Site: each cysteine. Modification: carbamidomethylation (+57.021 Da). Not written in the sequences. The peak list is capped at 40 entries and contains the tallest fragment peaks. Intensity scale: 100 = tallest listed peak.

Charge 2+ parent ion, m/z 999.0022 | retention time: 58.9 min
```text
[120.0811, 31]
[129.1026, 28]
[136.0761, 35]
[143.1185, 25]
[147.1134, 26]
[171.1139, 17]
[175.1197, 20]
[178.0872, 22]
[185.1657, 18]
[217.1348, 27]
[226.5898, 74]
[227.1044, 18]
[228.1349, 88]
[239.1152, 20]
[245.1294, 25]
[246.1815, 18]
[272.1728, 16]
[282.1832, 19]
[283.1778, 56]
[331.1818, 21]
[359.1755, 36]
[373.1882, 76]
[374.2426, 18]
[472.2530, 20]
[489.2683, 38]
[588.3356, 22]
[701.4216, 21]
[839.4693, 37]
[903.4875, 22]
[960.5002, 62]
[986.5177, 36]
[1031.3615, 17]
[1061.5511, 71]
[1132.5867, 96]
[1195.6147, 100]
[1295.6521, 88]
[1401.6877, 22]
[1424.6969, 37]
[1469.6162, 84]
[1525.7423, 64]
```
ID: AVGMLTEYATGSDLVDQVK
Conf.: very strong, 99%
Also possible: n/a
Modifications: none | Chemical formula: C86H141N21O31S | Matched intensity: 53% | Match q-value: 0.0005 | Taxon: Arabidopsis thaliana | Termini: one end was not made by the enzyme | Stretches of unproven order: A1-V2, S12-D13
Fragment ions:
- 129.10: y1-H2O
- 136.08: imm(Y)
- 143.12: a2
- 147.11: y1
- 171.11: b2
- 228.13: b3
- 246.18: y2
- 331.18: a4
- 359.18: b4
- 374.24: y3
- 489.27: y4
- 588.34: y5
- 701.42: y6
- 903.49: y8
- 960.50: y9
- 1061.55: y10
- 1132.59: y11
- 1295.65: y12
- 1424.70: y13
- 1525.74: y14

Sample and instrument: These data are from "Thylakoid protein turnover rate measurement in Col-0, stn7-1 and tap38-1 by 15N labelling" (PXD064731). The analysed material came from Arabidopsis thaliana. The study asks how state transitions affect thylakoid protein turnover in Arabidopsis. In vivo 15N labelling was used to measure turnover rates in wild type Col-0 and in stn7-1 and tap38-1 knockout mutants, which are locked in State I and State II respectively. Only two wild-type runs, at labelling time points T0 and T1, are present here. Conditions of this sample: strain: Col-0; genotype: wild type; treatment: 15N metabolic labelling. The digest was prepared with trypsin. Spectra were recorded on Orbitrap Exploris 240 using HCD fragmentation.